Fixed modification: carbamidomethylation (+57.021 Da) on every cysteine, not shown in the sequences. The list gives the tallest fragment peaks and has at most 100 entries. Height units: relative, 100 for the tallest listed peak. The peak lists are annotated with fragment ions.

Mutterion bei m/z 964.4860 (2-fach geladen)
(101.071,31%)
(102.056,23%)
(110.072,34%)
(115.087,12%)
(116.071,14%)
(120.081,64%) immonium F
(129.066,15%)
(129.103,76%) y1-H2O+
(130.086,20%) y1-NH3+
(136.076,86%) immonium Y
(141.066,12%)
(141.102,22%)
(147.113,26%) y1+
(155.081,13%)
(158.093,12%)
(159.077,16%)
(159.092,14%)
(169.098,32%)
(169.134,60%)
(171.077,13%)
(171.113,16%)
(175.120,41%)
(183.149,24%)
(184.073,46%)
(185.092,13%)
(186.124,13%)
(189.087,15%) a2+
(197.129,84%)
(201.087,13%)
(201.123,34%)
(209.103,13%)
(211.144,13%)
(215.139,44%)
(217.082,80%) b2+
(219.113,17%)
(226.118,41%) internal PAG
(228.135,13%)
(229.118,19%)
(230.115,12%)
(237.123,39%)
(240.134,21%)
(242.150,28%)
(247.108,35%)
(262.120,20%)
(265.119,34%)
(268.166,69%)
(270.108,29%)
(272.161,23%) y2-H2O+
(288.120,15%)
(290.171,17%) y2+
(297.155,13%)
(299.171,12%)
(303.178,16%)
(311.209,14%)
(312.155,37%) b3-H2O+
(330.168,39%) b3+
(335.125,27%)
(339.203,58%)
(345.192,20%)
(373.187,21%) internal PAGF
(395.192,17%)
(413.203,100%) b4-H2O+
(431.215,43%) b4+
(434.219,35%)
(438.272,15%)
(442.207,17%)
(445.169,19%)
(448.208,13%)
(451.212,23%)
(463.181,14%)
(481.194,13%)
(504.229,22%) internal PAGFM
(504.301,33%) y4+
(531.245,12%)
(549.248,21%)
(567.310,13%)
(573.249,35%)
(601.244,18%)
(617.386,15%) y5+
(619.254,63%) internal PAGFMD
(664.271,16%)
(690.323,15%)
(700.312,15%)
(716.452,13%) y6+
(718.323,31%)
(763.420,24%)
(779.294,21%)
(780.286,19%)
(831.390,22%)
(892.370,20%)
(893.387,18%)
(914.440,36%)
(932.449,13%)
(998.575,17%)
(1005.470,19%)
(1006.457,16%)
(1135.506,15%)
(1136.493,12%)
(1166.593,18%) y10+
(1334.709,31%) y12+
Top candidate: TDITYPAGFMDVITIE(me)K
Est. probability: 90%
PTMs: methylation on E16; Molecular formula: C88H138N18O28S; Monoisotopic mass: 1926.9649 Da; Backbone bonds with an ion: 10 of 16; Source protein: 40S ribosomal protein S4 (NCU02181, Q7SE03); Stretches of unproven order: T1-D2, P6-A7, G8-D11, T14-I15

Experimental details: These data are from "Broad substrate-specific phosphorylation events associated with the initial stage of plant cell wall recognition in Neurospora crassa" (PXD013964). Organism(s): Neurospora crassa. Experimental condition: strain: FGSC 2489; genotype: wild type; medium: Vogel's salts, pre-grown on 2% sucrose; treatment: D-galacturonic acid + L-rhamnose; dose: 1 mM each; time: 2 minute. Protein digestion was performed with trypsin. Measured on Q Exactive.